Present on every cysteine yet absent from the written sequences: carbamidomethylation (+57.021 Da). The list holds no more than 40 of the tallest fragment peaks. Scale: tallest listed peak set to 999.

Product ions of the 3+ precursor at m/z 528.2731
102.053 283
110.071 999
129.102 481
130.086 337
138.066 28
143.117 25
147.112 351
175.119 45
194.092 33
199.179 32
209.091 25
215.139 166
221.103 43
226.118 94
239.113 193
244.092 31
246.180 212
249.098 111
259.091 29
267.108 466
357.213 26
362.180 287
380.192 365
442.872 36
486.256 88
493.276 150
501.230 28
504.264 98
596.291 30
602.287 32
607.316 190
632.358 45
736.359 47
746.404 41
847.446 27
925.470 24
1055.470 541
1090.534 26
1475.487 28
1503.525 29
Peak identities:
* 147.11 = y1
* 246.18 = y2
* 504.26 = y4
* 632.36 = y5
* 746.40 = y6
* 847.45 = y7
* 1090.53 = y9
* 267.11 = b2
* 380.19 = b3
* 493.28 = b4
* 607.32 = b5
* 736.36 = b6
* 129.10 = y1-H2O
* 130.09 = y1-NH3
* 357.21 = y3-H2O
* 486.26 = y4-H2O
* 249.10 = b2-H2O
* 362.18 = b3-H2O
* 239.11 = a2
* 244.09 = int NE
* 259.09 = int EE
* 501.23 = int NKEE
* 102.05 = Imm-E
* 110.07 = Imm-H
Candidate: HEILNETNKEEVK
Match confidence: toss-up, 50%
Also possible: HELLNETNKEEVK (toss-up, 50%)

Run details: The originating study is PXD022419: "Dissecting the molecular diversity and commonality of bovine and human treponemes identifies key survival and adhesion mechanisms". The sample: material: cell pellet. The protease used was trypsin. The experiment used Q Exactive as its mass spectrometer.